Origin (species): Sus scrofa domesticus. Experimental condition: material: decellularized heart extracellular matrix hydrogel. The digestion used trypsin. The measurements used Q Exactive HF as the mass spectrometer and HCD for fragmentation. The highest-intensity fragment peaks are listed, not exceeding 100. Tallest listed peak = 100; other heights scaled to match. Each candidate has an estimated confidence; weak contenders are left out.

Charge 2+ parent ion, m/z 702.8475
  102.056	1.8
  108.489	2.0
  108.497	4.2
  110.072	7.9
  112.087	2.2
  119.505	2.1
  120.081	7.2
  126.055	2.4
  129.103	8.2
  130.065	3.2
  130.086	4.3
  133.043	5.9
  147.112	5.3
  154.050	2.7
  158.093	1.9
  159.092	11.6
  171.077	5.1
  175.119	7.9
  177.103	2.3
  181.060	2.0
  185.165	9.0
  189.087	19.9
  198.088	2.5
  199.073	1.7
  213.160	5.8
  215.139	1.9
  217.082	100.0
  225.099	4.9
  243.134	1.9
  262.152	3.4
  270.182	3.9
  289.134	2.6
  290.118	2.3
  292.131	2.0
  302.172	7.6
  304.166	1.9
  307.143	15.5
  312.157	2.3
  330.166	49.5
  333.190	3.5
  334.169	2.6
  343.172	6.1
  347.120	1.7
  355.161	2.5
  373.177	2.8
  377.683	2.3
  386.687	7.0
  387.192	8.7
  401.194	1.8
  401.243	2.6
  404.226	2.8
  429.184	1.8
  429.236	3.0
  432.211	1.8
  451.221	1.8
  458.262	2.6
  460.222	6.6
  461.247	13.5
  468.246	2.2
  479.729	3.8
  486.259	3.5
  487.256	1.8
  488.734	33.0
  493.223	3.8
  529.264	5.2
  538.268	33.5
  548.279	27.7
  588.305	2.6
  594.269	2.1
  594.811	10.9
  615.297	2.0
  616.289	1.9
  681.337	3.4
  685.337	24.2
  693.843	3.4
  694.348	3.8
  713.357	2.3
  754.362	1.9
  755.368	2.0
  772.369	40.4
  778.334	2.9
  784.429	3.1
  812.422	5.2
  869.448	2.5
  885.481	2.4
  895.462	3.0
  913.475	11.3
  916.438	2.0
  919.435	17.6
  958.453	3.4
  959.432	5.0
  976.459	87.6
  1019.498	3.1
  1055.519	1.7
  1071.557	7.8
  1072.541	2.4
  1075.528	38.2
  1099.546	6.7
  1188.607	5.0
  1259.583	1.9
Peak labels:
  175.119 y(1)
  262.152 y(2)
  333.190 y(3)
  404.226 y(4)
  461.247 y(5)
  548.279 y(6)
  685.337 y(7)
  343.172 y(7)(2+)
  772.369 y(8)
  386.687 y(8)(2+)
  919.435 y(9)
  460.222 y(9)(2+)
  976.459 y(10)
  488.734 y(10)(2+)
  1075.528 y(11)
  538.268 y(11)(2+)
  1188.607 y(12)
  594.811 y(12)(2+)
  217.082 b(2)
  330.166 b(3)
  429.236 b(4)
  486.259 b(5)
  158.093 y(1)-NH3
  334.169 y(7)-H2O(2+)
  754.362 y(8)-H2O
  377.683 y(8)-H2O(2+)
  451.221 y(9)-H2O(2+)
  958.453 y(10)-H2O
  959.432 y(10)-NH3
  479.729 y(10)-H2O(2+)
  529.264 y(11)-H2O(2+)
  199.073 b(2)-H2O
  312.157 b(3)-H2O
  468.246 b(5)-H2O
  189.087 a(2)
  302.172 a(3)
  458.262 a(5)
  693.843 precursor-H2O(2+)
  185.165 internal IV-CO
  213.160 internal IV
  215.139 internal EI-CO
  225.099 internal SH
  243.134 internal EI
  270.182 internal IVG
  292.131 internal GFS
  304.166 internal VGF
  102.056 imm. E
  110.072 imm. H
  112.087 imm. R-NH3
  120.081 imm. F
  694.348 precursor-H2O(2+)+i
Proposed peptide: SEIVGFSHSGAASR (very high, 99%)
Modifications: none
Elemental formula: C59H93N19O21
Cleavages seen: 12 of 13
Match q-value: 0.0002
Measured neutral mass: 1403.680 Da
Order taken from the database: S1-E2